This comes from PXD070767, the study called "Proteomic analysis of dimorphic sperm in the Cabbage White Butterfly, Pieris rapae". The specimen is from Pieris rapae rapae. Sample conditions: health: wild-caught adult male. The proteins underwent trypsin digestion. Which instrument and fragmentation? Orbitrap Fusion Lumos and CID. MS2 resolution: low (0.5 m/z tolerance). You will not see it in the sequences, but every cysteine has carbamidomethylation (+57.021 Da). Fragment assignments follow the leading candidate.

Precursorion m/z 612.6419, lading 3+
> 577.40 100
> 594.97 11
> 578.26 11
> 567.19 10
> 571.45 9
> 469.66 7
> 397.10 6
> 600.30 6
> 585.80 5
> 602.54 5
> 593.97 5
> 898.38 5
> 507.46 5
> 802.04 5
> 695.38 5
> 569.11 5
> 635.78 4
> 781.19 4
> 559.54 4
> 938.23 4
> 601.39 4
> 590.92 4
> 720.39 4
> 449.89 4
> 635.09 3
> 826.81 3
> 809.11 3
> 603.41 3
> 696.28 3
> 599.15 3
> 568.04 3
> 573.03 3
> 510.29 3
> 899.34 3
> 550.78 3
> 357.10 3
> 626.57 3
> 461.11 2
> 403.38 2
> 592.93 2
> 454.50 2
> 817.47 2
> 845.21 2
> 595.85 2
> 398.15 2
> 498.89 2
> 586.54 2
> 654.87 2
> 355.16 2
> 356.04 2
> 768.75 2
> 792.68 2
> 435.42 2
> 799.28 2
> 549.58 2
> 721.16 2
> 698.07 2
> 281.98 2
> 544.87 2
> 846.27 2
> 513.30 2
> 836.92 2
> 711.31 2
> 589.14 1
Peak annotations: 397.10 is y3+, 567.19 is y5+, 695.38 is y6+, 938.23 is y8+, 469.66 is y8++, 569.11 is b5+, 898.38 is b8+, 571.45 is b10++, 720.39 is b13++, 398.15 is y3+ 13C, 568.04 is y5+ 13C, 899.34 is b8+ 13C
Possible identities:
#1 AILRDDDVDQQGLYSK, very high, 99%
PTMs: none; Elemental formula: C78H126N22O29; Error: -1.2 ppm; Explained intensity: 19%; Protein match: Sulfhydryl oxidase (A0A220K8N7); Position in protein: 21-36; Observed mass: 1834.904 Da; Specificity: one end was not made by the enzyme